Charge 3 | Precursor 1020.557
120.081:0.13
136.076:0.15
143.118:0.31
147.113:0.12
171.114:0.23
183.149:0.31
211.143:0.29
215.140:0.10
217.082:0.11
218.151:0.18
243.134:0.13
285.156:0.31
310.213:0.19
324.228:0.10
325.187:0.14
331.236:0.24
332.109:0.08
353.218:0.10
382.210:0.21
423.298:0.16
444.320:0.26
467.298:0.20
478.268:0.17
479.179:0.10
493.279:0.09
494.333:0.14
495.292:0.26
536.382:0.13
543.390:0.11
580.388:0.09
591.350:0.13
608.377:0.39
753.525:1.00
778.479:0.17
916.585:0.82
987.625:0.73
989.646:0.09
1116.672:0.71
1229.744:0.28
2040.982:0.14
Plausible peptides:
#1 GINPIIGLTASVFTDDSELEAYPLVLLAK, secure, 99%
Modified residues: none
Chemical formula: C141H227N31O44
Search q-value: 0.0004
From protein: DNA polymerase III subunit alpha (dnaE, O34623)
Precursor neutral mass: 3058.649 Da
Order not fixed by the main ion series: G1-I2, G7-L8, T9-E18, P23-L24
Peak identities:
- y1, 147.113
- y2, 218.151
- y3, 331.236
- y4, 444.320
- y5, 543.390
- y7, 753.525
- y8, 916.585
- y9, 987.625
- y10, 1116.672
- y11, 1229.744
- b2, 171.114
- b3, 285.156
- b4, 382.210
- b5, 495.292
- b6, 608.377
- b8, 778.479
- b5-17, 478.268
- b6-17, 591.350
- a2, 143.118
- a5, 467.298
- PI-28 internal, 183.149
- PI internal, 211.143
- LT internal, 215.140
- TD internal, 217.082
- EL internal, 243.134
- PLV internal, 310.213
- PII internal, 324.228
- INP internal, 325.187
- TDD internal, 332.109
- PLVL internal, 423.298
- FTDD internal, 479.179
- PIIGL internal, 494.333
- PLVLL internal, 536.382
- Imm-F, 120.081
- Imm-Y, 136.076

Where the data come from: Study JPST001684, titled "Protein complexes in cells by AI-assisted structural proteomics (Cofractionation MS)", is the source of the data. Sample: Bacillus subtilis subsp. subtilis str. 168. Experimental condition: strain: 168. Peptides were generated by digestion with trypsin. The mass spectrometer used for acquisition was Q Exactive.